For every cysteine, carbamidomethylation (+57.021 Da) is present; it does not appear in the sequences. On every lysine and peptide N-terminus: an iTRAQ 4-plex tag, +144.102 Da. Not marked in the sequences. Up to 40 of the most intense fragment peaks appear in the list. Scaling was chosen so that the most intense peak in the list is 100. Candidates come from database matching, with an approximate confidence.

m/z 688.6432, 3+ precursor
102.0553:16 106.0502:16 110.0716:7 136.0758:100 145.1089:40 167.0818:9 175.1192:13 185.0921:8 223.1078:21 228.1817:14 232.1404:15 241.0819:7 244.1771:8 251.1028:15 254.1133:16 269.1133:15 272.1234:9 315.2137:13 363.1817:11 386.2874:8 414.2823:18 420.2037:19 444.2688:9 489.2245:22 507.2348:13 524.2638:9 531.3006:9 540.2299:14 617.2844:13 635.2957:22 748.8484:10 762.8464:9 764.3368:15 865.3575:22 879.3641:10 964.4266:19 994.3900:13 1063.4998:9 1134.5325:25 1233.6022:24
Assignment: SMGSQEDDSGNKPSSYS
Estimated confidence: 0.99
PTMs: only the fixed ones
Backbone bonds with an ion: 11 of 16
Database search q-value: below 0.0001
Protein: COP9 signalosome complex subunit 3 (Cops3, O88543)
Protein positions: 407-423
Observed mass: 2062.908 Da
Residues whose order the peaks leave open: S9-K12, P13-S15
Annotated peaks:
* 102.0553 = imm E
* 106.0502 = y1
* 136.0758 = imm Y
* 145.1089 = tag ion
* 167.0818 = int. PS-H2O
* 185.0921 = int. PS
* 232.1404 = b1
* 251.1028 = y2-H2O
* 254.1133 = int. PSS-H2O
* 269.1133 = y2
* 272.1234 = int. PSS
* 363.1817 = b2
* 420.2037 = b3
* 444.2688 = int. GNK
* 489.2245 = b4-H2O
* 507.2348 = b4
* 531.3006 = int. SGNK
* 540.2299 = y5
* 617.2844 = b5-H2O
* 635.2957 = b5
* 762.8464 = b12++
* 764.3368 = b6
* 879.3641 = b7
* 994.3900 = b8

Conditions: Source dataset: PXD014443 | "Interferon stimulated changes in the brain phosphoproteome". Sample from Mus musculus. Conditions of this sample: material: primary astrocytes; extract: singly phosphorylated peptides; fraction: 2. Protease: trypsin. The mass spectrometer was Q Exactive.